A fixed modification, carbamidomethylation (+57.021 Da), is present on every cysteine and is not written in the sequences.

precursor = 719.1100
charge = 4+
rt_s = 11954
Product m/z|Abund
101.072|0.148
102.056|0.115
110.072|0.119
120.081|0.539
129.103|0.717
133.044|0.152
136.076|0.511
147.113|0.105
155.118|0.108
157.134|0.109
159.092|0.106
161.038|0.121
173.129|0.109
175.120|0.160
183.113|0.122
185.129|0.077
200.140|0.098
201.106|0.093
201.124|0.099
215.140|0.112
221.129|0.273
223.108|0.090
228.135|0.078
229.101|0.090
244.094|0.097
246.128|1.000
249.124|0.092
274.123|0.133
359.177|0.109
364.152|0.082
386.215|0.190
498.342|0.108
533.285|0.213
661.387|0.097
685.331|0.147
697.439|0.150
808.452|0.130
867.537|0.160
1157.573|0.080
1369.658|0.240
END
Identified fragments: 175.120 -> y1, 386.215 -> y3, 533.285 -> y4, 661.387 -> y5, 221.129 -> y5 3+, 808.452 -> y6, 1157.573 -> y9, 1369.658 -> y11, 685.331 -> y11 2+, 274.123 -> b2, 133.044 -> a1, 246.128 -> a2, 173.129 -> int(TV-CO), 183.113 -> int(TV-H2O), 200.140 -> int(NL-CO), 201.124 -> int(TV), 215.140 -> int(IT), 228.135 -> int(NL), 244.094 -> int(DQ), 249.124 -> int(TF), 364.152 -> int(TFD), 101.072 -> Imm-Q, 102.056 -> Imm-E, 120.081 -> Imm-F, 136.076 -> Imm-Y
Shortlist: {"CITFDQANLTVKLPDGYEFKFPNR": 0.90}
Formula: C131H197N33O38S
Matched intensity: 69%
Protein match: Galectin-1 (LGALS1, P09382)
Order not shown by the fragments: C1-I2, T3-L13, P14-D15, G16-E18, P22-N23

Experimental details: The sample derives from Homo sapiens. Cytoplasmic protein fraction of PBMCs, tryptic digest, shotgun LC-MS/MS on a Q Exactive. Experimental condition: material: peripheral blood mononuclear cells; treatment: inflammatory stimulation plus dexamethasone; extract: cytoplasmic proteins. The spectra were recorded with HCD fragmentation.